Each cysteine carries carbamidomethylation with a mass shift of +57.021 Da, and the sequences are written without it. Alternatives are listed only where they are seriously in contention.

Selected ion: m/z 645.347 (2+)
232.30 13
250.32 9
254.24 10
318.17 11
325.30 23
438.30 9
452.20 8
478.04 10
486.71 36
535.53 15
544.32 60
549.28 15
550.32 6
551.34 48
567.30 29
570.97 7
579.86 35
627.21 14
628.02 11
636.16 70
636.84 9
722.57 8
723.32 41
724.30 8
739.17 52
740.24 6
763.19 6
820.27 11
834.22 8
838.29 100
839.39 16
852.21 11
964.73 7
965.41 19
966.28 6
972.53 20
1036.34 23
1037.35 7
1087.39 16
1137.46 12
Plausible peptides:
1. MADK[Label:13C(6)]DGDLIATK[Label:13C(6)]: 0.99
Molecular formula: C41[13C]12H92N14O20S; Calculated mass: 1288.6736 Da; Intensity explained: 86%; Bonds covered: 10 of 11; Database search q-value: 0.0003; Protein: Calumenin (Calu, O35887); Protein positions: 162-173; Stretches of unproven order: G6-D7
Fragment assignments:
254.24,y2
318.17,b3
325.30,y3
438.30,y4
452.20,b4
486.71,y9^2
544.32,y10^2
549.28,b5-H2O
551.34,y5
567.30,b5
570.97,y11-H2O^2
579.86,y11^2
636.16,prec-H2O^2
723.32,y7
724.30,y7 M+1
739.17,b7
740.24,b7 M+1
834.22,b8-H2O
838.29,y8
839.39,y8 M+1
852.21,b8
965.41,b9
966.28,b9 M+1
972.53,y9
1036.34,b10
1037.35,b10 M+1
1087.39,y10
1137.46,b11

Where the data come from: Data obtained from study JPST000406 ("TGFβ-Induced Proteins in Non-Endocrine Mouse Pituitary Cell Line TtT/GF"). Material from Mus musculus was analysed. Conditions of this sample: strain: TtT/GF; material: cultured cells; silac mix: vehicle (light) and SB431542 TGFβ receptor I inhibitor (heavy); fraction: fraction 3. Enzyme: trypsin. Acquired on LTQ Orbitrap. Fragments were measured at unit resolution, so match them within 0.5 m/z.